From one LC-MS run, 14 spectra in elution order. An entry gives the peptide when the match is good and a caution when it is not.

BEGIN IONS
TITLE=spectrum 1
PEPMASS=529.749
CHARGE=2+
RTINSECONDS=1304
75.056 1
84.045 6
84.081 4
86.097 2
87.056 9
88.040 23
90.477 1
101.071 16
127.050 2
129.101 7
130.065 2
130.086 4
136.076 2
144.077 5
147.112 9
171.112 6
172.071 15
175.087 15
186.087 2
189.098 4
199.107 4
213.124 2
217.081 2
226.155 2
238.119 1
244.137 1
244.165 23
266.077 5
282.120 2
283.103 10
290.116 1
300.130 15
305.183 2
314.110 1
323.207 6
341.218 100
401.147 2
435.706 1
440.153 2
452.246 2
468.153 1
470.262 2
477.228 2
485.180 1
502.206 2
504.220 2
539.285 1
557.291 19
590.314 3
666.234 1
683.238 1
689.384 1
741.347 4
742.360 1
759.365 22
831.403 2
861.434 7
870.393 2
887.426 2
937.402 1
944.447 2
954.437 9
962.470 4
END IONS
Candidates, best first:
1) NGQW[Oxidation]SEPPK [fairly high]
Fragment ions: 341.22 [y3] | 244.17 [y2] | 759.37 [y6] | 557.29 [y5] | 101.07 [imm. Q] | 300.13 [b3] | 172.07 [b2] | 283.10 [b3-NH3] | 147.11 [y1] | 87.06 [a1] | 129.10 [y1-H2O] | 84.05 [imm. E-H2O] | 323.21 [y3-H2O] | 144.08 [a2] | 130.09 [y1-NH3] | 84.08 [imm. K-NH3] | 452.25 [y4-H2O] | 470.26 [y4] | 226.16 [y2-H2O] | 282.12 [b3-H2O] | 502.21 [b4] | 186.09 [int GQ] | 887.43 [y7] | 870.39 [y7-NH3] | 944.45 [y8] | 217.08 [int SE] | 435.71 [y7-NH3++] | 485.18 [b4-NH3] | 539.29 [y5-H2O] | 290.12 [int W[Oxidation]S]

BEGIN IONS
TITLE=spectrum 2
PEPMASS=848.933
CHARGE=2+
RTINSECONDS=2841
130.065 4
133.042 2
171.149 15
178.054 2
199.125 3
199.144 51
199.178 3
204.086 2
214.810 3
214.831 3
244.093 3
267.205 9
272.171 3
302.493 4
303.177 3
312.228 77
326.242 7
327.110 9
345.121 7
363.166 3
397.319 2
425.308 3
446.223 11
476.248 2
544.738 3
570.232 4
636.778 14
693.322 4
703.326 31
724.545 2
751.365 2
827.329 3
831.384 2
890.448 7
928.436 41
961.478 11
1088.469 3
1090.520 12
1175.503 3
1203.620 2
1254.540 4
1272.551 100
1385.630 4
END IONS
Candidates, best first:
1) VVIIPPHDDC[Carbamidomethyl]TPRR + a sodium ion in place of a proton (+21.982 Da) (site open) [low]
Fragment ions: 1272.55 [y10] | 312.23 [b3] | 199.14 [b2] | 171.15 [a2] | 636.78 [y10++] | 326.24 [int VII] | 693.32 [y11++] | 1385.63 [y11] | 1254.54 [y10-H2O] | 1175.50 [y9] | 425.31 [b4] | 397.32 [a4] | 133.04 [imm. C(cam)]

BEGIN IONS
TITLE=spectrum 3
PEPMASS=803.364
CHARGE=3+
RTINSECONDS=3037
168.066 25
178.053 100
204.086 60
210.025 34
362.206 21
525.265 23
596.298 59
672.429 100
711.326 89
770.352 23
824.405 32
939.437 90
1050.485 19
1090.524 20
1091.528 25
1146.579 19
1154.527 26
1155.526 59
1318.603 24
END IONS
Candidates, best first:
1) LKTQ[Deamidated]FNNNEYSQDLDAYNTK selected as M+1 [very low]
2) LKTQ[Deamidated]FNNNEYSQ[Deamidated]DLDAYNTK [very low]
3) LKTQFNNN[Deamidated]EYSQ[Deamidated]DLDAYNTK [very low]
4) LKTQFNN[Deamidated]NEYSQ[Deamidated]DLDAYNTK [very low]
Fragment ions for the first candidate: 939.44 [y8] | 711.33 [y6] | 1155.53 [y10 iso1] | 596.30 [y5] | 824.41 [y7] | 1154.53 [y10] | 1091.53 [b9 iso1] | 525.27 [y4] | 362.21 [y3] | 1090.52 [b9] | 1050.49 [y9-NH3]

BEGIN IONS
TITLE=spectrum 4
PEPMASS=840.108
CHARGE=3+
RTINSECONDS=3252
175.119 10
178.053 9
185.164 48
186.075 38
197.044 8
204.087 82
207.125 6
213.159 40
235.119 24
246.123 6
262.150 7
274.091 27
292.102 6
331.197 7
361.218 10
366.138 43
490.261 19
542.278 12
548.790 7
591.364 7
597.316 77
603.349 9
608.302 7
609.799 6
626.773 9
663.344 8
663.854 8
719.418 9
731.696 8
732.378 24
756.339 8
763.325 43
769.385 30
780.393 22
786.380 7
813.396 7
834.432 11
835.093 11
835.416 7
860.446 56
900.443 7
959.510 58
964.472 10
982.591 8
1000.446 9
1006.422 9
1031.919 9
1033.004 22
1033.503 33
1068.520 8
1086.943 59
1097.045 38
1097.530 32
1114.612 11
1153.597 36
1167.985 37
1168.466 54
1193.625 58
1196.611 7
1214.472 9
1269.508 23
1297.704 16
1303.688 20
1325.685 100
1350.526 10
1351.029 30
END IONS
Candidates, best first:
1) VILGAHQEVNLEPHVQEIEVSR + a sodium ion in place of a proton (+21.982 Da) (site open) [fairly high]
Fragment ions: 1325.69 [b12] | 597.32 [y10++] | 959.51 [y8] | 1193.63 [y10] | 860.45 [y7] | 185.16 [a2] | 213.16 [b2] | 1097.05 [y19++] | 1153.60 [y20++] | 1033.50 [y17++ iso1] | 769.39 [y20+++] | 732.38 [y6] | 235.12 [int PH] | 780.39 [b14++] | 1033.00 [y17++] | 490.26 [y4] | 834.43 [prec-NH3+++] | 175.12 [y1] | 964.47 [y16++] | 361.22 [y3] | 603.35 [y5] | 719.42 [b7] | 1068.52 [y18++] | 663.34 [b12++] | 731.70 [y19+++] | 786.38 [y13++] | 548.79 [y9++] | 262.15 [y2] | 591.36 [b6] | 900.44 [y15++] | 207.13 [int PH-CO]

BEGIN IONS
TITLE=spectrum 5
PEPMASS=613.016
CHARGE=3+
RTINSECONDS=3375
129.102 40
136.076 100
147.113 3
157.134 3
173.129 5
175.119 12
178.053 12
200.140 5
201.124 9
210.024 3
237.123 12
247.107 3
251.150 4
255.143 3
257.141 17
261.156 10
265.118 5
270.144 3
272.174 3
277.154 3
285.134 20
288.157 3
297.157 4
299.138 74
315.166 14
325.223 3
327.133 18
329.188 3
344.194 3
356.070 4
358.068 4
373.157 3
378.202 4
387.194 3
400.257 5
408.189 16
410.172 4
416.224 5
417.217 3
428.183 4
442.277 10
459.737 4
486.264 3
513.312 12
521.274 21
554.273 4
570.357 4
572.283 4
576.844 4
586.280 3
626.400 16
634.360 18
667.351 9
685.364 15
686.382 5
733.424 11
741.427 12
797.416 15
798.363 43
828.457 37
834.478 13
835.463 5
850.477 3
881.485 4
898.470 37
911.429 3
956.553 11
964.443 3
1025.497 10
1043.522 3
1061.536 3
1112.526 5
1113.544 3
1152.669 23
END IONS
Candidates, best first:
1) HFSISIPVKSDIAPVAR [high]
Fragment ions: 828.46 [y8] | 1152.67 [y11] | 285.13 [b2] | 257.14 [a2] | 626.40 [y6] | 685.36 [b6] | 513.31 [y5] | 175.12 [y1] | 741.43 [y7] | 956.55 [y9] | 442.28 [y4] | 667.35 [b6-H2O] | 554.27 [b5-H2O] | 572.28 [b5] | 576.84 [y11++] | 881.49 [b8] | 850.48 [y16++] | 325.22 [int PVK] | 288.16 [int SIS] | 270.14 [int SIS-H2O]

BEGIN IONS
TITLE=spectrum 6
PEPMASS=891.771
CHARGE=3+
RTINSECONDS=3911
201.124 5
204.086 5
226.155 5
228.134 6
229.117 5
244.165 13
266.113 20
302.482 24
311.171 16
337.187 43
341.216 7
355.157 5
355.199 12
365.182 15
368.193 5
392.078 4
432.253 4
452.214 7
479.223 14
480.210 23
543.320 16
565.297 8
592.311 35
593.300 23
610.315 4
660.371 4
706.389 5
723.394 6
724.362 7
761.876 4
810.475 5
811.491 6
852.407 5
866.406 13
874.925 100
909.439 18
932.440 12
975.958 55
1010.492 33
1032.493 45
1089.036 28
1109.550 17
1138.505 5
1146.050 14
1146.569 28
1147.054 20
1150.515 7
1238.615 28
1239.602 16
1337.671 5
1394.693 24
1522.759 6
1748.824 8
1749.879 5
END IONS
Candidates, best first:
1) Q[Deamidated]GPVNLLSDPEQGVEVTGQYEREK [fairly high]
2) QGPVN[Deamidated]LLSDPEQGVEVTGQYEREK [very low]
The doubt is over which residue is modified.
Fragment ions for the first candidate: 874.93 [y15++] | 975.96 [y17++] | 1032.49 [y18++] | 592.31 [b6-H2O] | 1010.49 [y8] | 1089.04 [y19++] | 1238.62 [y10] | 1394.69 [y12] | 480.21 [b5-NH3] | 593.30 [b6-NH3] | 266.11 [b3-H2O] | 909.44 [y7] | 1109.55 [y9] | 311.17 [int PVN] | 365.18 [b4-H2O] | 1146.05 [y20++] | 479.22 [b5-H2O] | 866.41 [y15-NH3++] | 932.44 [y16++] | 1748.82 [y15] | 724.36 [y5] | 341.22 [int NLL] | 228.13 [int NL] | 1522.76 [y13] | 723.39 [b7] | 201.12 [int LS] | 852.41 [y6] | 229.12 [int VE] | 1337.67 [y11] | 706.39 [b7-NH3] | 368.19 [int GPVN] | 610.32 [b6] | 761.88 [y13++] | 432.25 [y3]

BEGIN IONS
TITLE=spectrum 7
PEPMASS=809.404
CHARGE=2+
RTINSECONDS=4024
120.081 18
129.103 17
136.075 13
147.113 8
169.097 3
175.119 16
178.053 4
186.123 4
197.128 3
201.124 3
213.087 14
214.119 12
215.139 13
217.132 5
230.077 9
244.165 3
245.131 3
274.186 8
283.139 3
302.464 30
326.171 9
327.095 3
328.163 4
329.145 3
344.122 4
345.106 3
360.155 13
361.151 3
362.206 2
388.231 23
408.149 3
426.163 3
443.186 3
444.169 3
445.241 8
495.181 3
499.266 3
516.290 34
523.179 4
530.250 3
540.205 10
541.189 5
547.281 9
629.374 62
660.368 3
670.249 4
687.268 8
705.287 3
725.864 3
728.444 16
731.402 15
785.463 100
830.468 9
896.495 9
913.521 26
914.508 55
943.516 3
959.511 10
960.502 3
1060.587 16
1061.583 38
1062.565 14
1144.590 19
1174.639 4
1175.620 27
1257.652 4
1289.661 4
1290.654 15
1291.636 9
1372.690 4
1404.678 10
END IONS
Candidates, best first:
1) GGVNDN[Deamidated]FQGVLQNVR [medium]
2) GGVN[Deamidated]DNFQGVLQNVR [very low]
The doubt is over which residue is modified.
Fragment ions for the first candidate: 785.46 [y7] | 629.37 [y5] | 516.29 [y4] | 1175.62 [y10] | 913.52 [y8] | 388.23 [y3] | 120.08 [imm. F] | 175.12 [y1] | 728.44 [y6] | 1060.59 [y9] | 1290.65 [y11] | 214.12 [b3] | 540.21 [b6-H2O] | 1404.68 [y12] | 896.50 [y8-NH3] | 230.08 [int ND] | 687.27 [b7-H2O] | 274.19 [y2] | 541.19 [b6-NH3] | 186.12 [a3] | 328.16 [b4] | 499.27 [y4-NH3] | 345.11 [int NDN[Deamidated]] | 705.29 [b7] | 443.19 [b5] | 329.15 [int VND] | 426.16 [b5-NH3]

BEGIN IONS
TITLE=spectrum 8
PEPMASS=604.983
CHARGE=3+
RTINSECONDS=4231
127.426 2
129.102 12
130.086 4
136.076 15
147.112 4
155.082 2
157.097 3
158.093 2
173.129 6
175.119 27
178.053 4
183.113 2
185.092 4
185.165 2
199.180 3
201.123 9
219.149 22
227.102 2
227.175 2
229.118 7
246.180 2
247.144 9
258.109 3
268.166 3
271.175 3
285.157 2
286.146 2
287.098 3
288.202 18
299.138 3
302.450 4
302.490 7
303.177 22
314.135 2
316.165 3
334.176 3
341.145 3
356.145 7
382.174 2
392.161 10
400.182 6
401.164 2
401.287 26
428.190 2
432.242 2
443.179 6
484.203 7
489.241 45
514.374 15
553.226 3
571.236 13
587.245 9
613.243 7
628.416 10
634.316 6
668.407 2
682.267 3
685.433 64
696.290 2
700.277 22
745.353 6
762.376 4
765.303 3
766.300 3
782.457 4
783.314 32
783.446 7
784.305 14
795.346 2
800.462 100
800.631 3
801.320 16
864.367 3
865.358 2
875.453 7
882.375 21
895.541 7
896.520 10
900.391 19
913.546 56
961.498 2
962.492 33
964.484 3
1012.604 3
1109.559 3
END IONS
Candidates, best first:
1) SPEQ[Deamidated]QETVLDGNLIIR [fairly high]
2) SPEQQ[Deamidated]ETVLDGNLIIR [very low]
The doubt is over which residue is modified.
Fragment ions for the first candidate: 800.46 [y7] | 685.43 [y6] | 913.55 [y8] | 783.31 [b7-H2O] | 175.12 [y1] | 401.29 [y3] | 700.28 [b6] | 882.38 [b8-H2O] | 900.39 [b8] | 288.20 [y2] | 801.32 [b7] | 514.37 [y4] | 784.31 [b7-NH3] | 571.24 [b5] | 896.52 [y8-NH3] | 628.42 [y5] | 201.12 [int TV] | 229.12 [int LD] | 356.15 [int PEQ[Deamidated]] | 895.54 [y8-H2O] | 613.24 [int PEQ[Deamidated]QE] | 783.45 [y7-NH3] | 484.20 [int PEQ[Deamidated]Q] | 400.18 [int LDGN] | 443.18 [b4] | 173.13 [int TV-CO] | 185.09 [b2] | 782.46 [y7-H2O] | 1012.60 [y9] | 682.27 [b6-H2O] | 157.10 [a2] | 287.10 [int DGN] | 271.18 [y2-NH3] | 553.23 [b5-H2O] | 199.18 [int LI-CO] | 258.11 [int Q[Deamidated]Q] | 314.14 [b3] | 668.41 [y6-NH3] | 183.11 [int TV-H2O] | 227.10 [int PE] | 158.09 [y1-NH3] | 227.18 [int LI] | 285.16 [int GNL]

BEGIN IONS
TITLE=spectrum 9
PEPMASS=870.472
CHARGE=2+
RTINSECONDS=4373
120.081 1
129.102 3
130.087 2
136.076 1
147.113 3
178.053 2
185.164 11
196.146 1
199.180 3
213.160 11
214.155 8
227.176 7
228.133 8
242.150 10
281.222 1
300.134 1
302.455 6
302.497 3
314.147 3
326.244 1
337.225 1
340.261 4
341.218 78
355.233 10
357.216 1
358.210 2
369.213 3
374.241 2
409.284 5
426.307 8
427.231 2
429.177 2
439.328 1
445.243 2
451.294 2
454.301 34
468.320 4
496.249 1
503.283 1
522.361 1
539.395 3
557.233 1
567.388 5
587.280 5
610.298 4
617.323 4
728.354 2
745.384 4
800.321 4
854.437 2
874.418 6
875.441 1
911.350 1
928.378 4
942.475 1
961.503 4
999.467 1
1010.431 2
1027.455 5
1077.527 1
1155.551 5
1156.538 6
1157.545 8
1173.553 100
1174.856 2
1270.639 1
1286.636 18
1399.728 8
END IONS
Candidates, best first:
1) IVQILPW[Oxidation]EQNEQVK [medium]
2) IVQILP[Oxidation]WEQNEQVK [very low]
The doubt is over which residue is modified.
Fragment ions for the first candidate: 1173.55 [y9] | 341.22 [b3] | 454.30 [b4] | 1286.64 [y10] | 185.16 [a2] | 213.16 [b2] | 242.15 [int QI] | 355.23 [int QIL] | 228.13 [int VQ] | 1399.73 [y11] | 214.16 [int QI-CO] | 426.31 [a4] | 227.18 [int IL] | 874.42 [y7] | 587.28 [y9++] | 1155.55 [y9-H2O] | 567.39 [b5] | 617.32 [y5] | 745.38 [y6] | 800.32 [int PW[Oxidation]EQNE] | 129.10 [y1-H2O] | 147.11 [y1] | 539.40 [a5] | 199.18 [int IL-CO] | 130.09 [y1-NH3] | 374.24 [y3] | 728.35 [y6-NH3] | 429.18 [int PW[Oxidation]E] | 557.23 [int PW[Oxidation]EQ] | 300.13 [int PW[Oxidation]] | 503.28 [y4] | 357.22 [y3-NH3]

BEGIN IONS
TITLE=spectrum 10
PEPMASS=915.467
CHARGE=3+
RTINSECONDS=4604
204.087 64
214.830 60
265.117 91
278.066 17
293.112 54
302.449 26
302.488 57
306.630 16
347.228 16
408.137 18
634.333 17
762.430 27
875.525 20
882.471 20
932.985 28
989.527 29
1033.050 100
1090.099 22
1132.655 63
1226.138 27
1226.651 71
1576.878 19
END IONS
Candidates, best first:
1) YEDGTLSLTSTSDLQSGIIKN[Deamidated]TASLK selected as M+1 [fairly high]
Fragment ions: 1033.05 [y20++] | 265.12 [a2] | 1132.66 [y11] | 293.11 [b2] | 989.53 [y19++] | 932.99 [y18++] | 762.43 [y7] | 1226.14 [y24++] | 882.47 [y17++] | 875.53 [y8] | 408.14 [b3] | 634.33 [y6] | 347.23 [y3]

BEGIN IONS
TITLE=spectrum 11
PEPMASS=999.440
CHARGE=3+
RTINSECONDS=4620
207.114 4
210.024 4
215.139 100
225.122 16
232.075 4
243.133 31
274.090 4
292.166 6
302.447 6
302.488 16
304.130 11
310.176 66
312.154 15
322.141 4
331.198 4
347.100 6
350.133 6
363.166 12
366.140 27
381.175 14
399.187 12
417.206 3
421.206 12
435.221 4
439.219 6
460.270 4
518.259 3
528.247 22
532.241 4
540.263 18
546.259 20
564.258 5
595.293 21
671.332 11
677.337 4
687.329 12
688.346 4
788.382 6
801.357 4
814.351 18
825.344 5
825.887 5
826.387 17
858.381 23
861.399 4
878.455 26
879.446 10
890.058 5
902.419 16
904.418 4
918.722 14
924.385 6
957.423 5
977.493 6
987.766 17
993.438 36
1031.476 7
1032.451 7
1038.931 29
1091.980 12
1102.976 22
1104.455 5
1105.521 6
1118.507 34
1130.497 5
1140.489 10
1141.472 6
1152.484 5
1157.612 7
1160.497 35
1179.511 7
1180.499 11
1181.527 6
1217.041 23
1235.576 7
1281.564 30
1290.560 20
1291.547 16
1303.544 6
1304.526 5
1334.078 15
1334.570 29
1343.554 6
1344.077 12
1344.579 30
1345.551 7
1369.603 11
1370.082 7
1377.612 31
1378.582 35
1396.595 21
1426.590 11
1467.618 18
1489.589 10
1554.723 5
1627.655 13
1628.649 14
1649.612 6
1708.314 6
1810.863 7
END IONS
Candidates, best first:
1) ELSSFIDKGQELC[Carbamidomethyl]ADYSENTFTEYK with a sodium ion in place of a proton (+21.982 Da) (unlocalised) [fairly high]
Fragment ions: 215.14 [a2] | 310.18 [y2] | 993.44 [prec-H2O+++] | 1378.58 [y11-H2O] | 1160.50 [y19++] | 1118.51 [y9] | 1377.61 [y23++] | 243.13 [b2] | 1344.58 [b23++ iso1] | 1281.56 [y10] | 1334.57 [y22++ iso1] | 1038.93 [y17++] | 858.38 [b15++] | 1217.04 [y20++] | 1102.98 [y18++] | 1396.60 [y11] | 546.26 [b5-H2O] | 1290.56 [y21++] | 540.26 [y4] | 1467.62 [y12] | 902.42 [y7] | 225.12 [b2-H2O] | 312.15 [b3-H2O] | 1334.08 [y22++] | 1628.65 [y13 iso1] | 1627.66 [y13] | 399.19 [b4-H2O] | 421.21 [y3-H2O] | 1344.08 [b23++] | 363.17 [int NTF] | 687.33 [y5] | 304.13 [int SSF-H2O] | 1031.48 [y8] | 292.17 [y2-H2O] | 347.10 [int C[Carbamidomethyl]AD] | 788.38 [y6] | 977.49 [b9] | 350.13 [int ADY] | 439.22 [y3] | 564.26 [b5] | 677.34 [b6] | 322.14 [int SSF] | 435.22 [int LSSF] | 232.08 [int C[Carbamidomethyl]A] | 417.21 [b4]

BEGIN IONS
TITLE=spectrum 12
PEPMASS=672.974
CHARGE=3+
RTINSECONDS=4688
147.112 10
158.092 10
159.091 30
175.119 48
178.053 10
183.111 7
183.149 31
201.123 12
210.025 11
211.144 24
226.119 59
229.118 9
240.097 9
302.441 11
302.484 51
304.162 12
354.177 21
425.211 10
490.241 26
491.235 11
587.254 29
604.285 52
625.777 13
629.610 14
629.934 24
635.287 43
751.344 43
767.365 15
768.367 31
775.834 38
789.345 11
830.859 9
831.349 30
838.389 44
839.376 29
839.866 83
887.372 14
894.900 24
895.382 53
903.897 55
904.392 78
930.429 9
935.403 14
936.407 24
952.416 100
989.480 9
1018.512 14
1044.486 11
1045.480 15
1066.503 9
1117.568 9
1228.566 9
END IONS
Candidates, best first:
1) LPQQANDYLNSFNWER with a sodium ion in place of a proton (+21.982 Da); the site is not settled [fairly high]
Fragment ions: 952.42 [b8] | 839.87 [y13++] | 904.39 [y14++ iso1] | 226.12 [int PQ] | 903.90 [y14++] | 895.38 [y14-NH3++] | 604.29 [y4] | 175.12 [y1] | 838.39 [y6] | 751.34 [y5] | 635.29 [y15+++] | 775.83 [y12++] | 183.15 [a2] | 831.35 [y13-NH3++] | 159.09 [imm. W] | 587.25 [y4-NH3] | 490.24 [y3] | 211.14 [b2] | 894.90 [y14-H2O++] | 354.18 [int PQQ] | 304.16 [y2] | 789.35 [b7] | 158.09 [y1-NH3] | 425.21 [int PQQA] | 830.86 [y13-H2O++] | 1228.57 [y9]

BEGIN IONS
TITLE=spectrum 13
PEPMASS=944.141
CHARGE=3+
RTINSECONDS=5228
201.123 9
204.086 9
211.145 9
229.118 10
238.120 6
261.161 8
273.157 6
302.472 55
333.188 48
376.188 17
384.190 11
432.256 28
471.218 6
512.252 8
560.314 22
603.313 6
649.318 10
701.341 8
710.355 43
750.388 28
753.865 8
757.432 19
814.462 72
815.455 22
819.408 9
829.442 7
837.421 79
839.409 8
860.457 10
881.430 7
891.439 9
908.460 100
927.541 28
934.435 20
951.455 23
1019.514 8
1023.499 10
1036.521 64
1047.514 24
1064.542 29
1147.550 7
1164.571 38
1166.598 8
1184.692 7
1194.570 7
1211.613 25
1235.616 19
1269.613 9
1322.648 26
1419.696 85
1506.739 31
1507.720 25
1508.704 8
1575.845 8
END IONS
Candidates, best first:
1) IDFLNNYALFLSPSAQQASW[Trp->Kynurenin]QVSAR [fairly high]
Fragment ions: 908.46 [y8] | 1419.70 [y13] | 837.42 [y7] | 1036.52 [y9] | 333.19 [y3] | 710.36 [y13++] | 1164.57 [y10] | 1506.74 [y14] | 1064.54 [b9] | 432.26 [y4] | 750.39 [y6] | 1322.65 [y12] | 1211.61 [b10] | 1047.51 [b9-NH3] | 951.46 [b8] | 560.31 [y5] | 934.44 [b8-NH3] | 1235.62 [y11] | 376.19 [b3] | 384.19 [int PSAQ] | 229.12 [b2] | 201.12 [a2] | 891.44 [y8-NH3] | 819.41 [y7-H2O] | 753.87 [y14++] | 701.34 [y13-H2O++] | 261.16 [int FL] | 1147.55 [y10-NH3] | 1194.57 [b10-NH3] | 603.31 [b5]

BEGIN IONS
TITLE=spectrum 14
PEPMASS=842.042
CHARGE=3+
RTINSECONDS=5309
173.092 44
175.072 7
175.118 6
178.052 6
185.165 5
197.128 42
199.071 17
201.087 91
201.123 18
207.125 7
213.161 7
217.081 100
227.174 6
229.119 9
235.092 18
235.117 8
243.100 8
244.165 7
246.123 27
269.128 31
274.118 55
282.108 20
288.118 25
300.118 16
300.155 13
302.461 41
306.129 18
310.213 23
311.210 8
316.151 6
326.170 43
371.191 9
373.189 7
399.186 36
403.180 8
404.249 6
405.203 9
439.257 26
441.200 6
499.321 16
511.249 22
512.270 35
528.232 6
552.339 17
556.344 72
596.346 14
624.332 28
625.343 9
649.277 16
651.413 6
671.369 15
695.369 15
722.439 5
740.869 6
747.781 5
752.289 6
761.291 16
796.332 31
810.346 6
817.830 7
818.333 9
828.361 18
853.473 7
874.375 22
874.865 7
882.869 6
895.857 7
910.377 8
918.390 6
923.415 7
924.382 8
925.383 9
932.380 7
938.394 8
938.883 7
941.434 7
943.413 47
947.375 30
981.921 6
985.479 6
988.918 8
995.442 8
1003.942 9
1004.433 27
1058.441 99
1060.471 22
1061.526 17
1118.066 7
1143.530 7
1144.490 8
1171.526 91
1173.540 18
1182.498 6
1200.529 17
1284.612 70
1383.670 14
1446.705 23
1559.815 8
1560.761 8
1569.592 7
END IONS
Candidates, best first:
1) SWVPHTFESELSDPVELLVAES and an iron(III) ion in place of three protons (+52.911 Da), position not fixed by the fragments [low]
Fragment ions: 217.08 [y2-H2O] | 274.12 [b2] | 947.38 [b16++] | 246.12 [a2] | 288.12 [y3-H2O] | 1060.47 [b18++] | 235.09 [y2] | 306.13 [y3] | 1200.53 [b10] | 405.20 [y4] | 373.19 [b3] | 1182.50 [b10-H2O] | 882.87 [b15++]

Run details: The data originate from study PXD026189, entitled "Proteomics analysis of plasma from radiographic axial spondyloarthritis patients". The sample was obtained from Homo sapiens. Experimental condition: material: depleted plasma; treatment: adalimumab; clinical group: axial spondyloarthritis, responder. The protease used was trypsin. Spectra from Q Exactive HF.